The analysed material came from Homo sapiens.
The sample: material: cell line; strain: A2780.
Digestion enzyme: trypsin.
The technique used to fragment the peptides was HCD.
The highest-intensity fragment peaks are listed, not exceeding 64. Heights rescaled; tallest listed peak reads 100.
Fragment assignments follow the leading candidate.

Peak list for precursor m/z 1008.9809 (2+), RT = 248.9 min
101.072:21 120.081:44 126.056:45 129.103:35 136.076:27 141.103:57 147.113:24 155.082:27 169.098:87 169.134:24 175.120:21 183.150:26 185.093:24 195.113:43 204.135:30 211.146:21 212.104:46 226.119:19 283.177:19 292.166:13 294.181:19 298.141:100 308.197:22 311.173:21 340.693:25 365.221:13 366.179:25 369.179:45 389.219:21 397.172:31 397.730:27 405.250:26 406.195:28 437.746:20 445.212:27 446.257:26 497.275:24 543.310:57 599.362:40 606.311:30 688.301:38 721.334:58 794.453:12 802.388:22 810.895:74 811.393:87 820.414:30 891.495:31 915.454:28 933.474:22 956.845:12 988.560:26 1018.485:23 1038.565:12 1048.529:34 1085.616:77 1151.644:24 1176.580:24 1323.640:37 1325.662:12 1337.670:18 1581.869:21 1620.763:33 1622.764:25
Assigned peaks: PAE internal (298.14), y15(2+) iso1 (811.39), y15(2+) (810.90), y7 (721.33), a4 (369.18), Imm-F (120.08), PAEFQD internal (688.30), y12 (1323.64), y1-H2O (129.10), y10 (1048.53), y15 (1620.76), b4 (397.17), y6 (606.31), y8 (820.41), y2 (204.14), y4 (406.20), PAEF internal (445.21), a2 (155.08), y1 (147.11), y11 (1176.58), y9 (933.47), y8-H2O (802.39), Imm-Q (101.07)
Proposed sequence: [-17.0265]-QADVPAEFQDLVDSLSDGK
Conf.: high, 99%
Chemical formula: C87H133N21O34
Cleavages seen: 11 of 18
Source protein: Vacuolar protein sorting-associated protein 54 (VPS54, Q9P1Q0)
Position in protein: 694-712
Species: Homo sapiens
Precursor neutral mass: 2015.947 Da